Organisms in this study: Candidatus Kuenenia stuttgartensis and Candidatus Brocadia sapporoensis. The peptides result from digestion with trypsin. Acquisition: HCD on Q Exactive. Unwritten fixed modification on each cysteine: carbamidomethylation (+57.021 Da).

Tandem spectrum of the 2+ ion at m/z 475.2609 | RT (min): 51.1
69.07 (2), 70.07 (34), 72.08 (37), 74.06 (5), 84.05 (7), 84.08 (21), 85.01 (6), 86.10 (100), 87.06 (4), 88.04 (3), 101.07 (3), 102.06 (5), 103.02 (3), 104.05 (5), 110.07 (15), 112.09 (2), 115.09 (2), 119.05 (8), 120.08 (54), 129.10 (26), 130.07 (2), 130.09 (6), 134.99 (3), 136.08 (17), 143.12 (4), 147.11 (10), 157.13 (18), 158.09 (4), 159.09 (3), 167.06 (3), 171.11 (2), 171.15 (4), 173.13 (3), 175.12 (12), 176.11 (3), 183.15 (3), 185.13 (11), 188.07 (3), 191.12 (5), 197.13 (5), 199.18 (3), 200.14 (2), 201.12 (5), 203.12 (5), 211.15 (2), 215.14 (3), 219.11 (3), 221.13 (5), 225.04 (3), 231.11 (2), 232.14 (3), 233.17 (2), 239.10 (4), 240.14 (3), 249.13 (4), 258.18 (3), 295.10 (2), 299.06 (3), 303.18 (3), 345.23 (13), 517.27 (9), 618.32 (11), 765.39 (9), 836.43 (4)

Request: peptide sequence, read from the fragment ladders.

Precursor at m/z 475.2609 and 2+, hence neutral mass 948.507 Da.

y ions in order from the C-terminus, measured from water plus a proton (19.018):
y1 175.12: +156.10 = R
y2 232.14: +57.02 = G
y3 345.23: +113.09 = L/I
y5 517.27: +172.04 = a gap that could be D + G
y6 618.32: +101.05 = T
y7 765.39: +147.07 = F
y8 836.43: +71.04 = A
Delta mass, final y ion to intact peptide (MH+): 113.08 = L/I

So far the sequence reads LAFT<172.04>LGR, with masses in place of the unread parts. I and L are not distinguished.

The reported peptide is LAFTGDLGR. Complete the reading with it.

GD weighs 172.048, for the gap of 172.04.
The peptide's calculated mass is 948.503 Da.

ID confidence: 99%
Assignments:
immonium T: 74.06
immonium L/I: 86.10
immonium D: 88.04
immonium R-NH3: 112.09
immonium F: 120.08
LG-CO internal: 143.12
a2: 157.13
y1-NH3: 158.09
LG internal: 171.11
y1: 175.12
b2: 185.13
AF-CO internal: 191.12
AF internal: 219.11
FT-CO internal: 221.13
FT-H2O internal: 231.11
y2: 232.14
FT internal: 249.13
y3: 345.23
y5: 517.27
y6: 618.32
y7: 765.39
y8: 836.43